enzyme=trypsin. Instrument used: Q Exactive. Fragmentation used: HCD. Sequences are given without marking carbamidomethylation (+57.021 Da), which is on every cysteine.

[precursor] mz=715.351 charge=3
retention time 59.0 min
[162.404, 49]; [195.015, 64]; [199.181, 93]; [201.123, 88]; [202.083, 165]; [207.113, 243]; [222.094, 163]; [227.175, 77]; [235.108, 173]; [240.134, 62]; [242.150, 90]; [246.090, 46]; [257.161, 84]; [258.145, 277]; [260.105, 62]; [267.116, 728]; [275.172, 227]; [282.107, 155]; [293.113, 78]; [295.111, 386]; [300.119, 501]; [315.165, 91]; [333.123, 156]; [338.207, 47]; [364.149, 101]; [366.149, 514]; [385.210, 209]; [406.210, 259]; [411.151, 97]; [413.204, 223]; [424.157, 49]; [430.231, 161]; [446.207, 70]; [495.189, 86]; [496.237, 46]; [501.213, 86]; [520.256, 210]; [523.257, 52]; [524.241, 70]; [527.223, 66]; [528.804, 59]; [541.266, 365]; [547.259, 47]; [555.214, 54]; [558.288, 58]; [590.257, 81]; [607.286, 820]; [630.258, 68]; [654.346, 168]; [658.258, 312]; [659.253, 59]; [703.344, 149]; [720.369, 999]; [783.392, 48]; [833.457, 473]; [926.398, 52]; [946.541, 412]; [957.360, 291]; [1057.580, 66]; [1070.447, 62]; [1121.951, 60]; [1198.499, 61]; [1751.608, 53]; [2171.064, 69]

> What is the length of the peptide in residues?
It contains 18 residues.

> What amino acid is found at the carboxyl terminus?
K, that is, lysine.

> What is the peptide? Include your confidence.
MYAYEPSDIQLLLSNMQK 99%

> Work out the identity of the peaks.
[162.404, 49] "none"; [195.015, 64] "none"; [199.181, 93] "int(LL-CO)"; [201.123, 88] "int(LS)"; [202.083, 165] "int(SN)"; [207.113, 243] "int(YA-CO)"; [222.094, 163] "none"; [227.175, 77] "int(LL)"; [235.108, 173] "int(YA)"; [240.134, 62] "none"; [242.150, 90] "int(IQ)"; [246.090, 46] "int(NM)"; [257.161, 84] "y2-H2O"; [258.145, 277] "y2-NH3"; [260.105, 62] "int(MQ)"; [267.116, 728] "a2"; [275.172, 227] "y2"; [282.107, 155] "int(PSD-H2O)"; [293.113, 78] "int(YE)"; [295.111, 386] "b2"; [300.119, 501] "int(PSD)"; [315.165, 91] "int(LSN)"; [333.123, 156] "int(SNM)"; [338.207, 47] "none"; [364.149, 101] "int(AYE)"; [366.149, 514] "b3"; [385.210, 209] "none"; [406.210, 259] "y3"; [411.151, 97] "none"; [413.204, 223] "int(PSDI)"; [424.157, 49] "none"; [430.231, 161] "none"; [446.207, 70] "int(LSNM)"; [495.189, 86] "none"; [496.237, 46] "none"; [501.213, 86] "none"; [520.256, 210] "y4"; [523.257, 52] "none"; [524.241, 70] "none"; [527.223, 66] "none"; [528.804, 59] "y9-H2O²⁺"; [541.266, 365] "int(PSDIQ)"; [547.259, 47] "none"; [555.214, 54] "none"; [558.288, 58] "none"; [590.257, 81] "y5-NH3"; [607.286, 820] "y5"; [630.258, 68] "a5"; [654.346, 168] "int(PSDIQL)"; [658.258, 312] "b5"; [659.253, 59] "none"; [703.344, 149] "y6-NH3"; [720.369, 999] "y6"; [783.392, 48] "none"; [833.457, 473] "y7"; [926.398, 52] "none"; [946.541, 412] "y8"; [957.360, 291] "b8"; [1057.580, 66] "y9-NH3"; [1070.447, 62] "b9"; [1121.951, 60] "none"; [1198.499, 61] "b10"; [1751.608, 53] "none"; [2171.064, 69] "none"

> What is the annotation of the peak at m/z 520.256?
m/z 520.256 corresponds to y4, i.e. the last 4 residues (NMQK), charge 1+.

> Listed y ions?
y2, y3, y4, y5, y6, y7 and y8.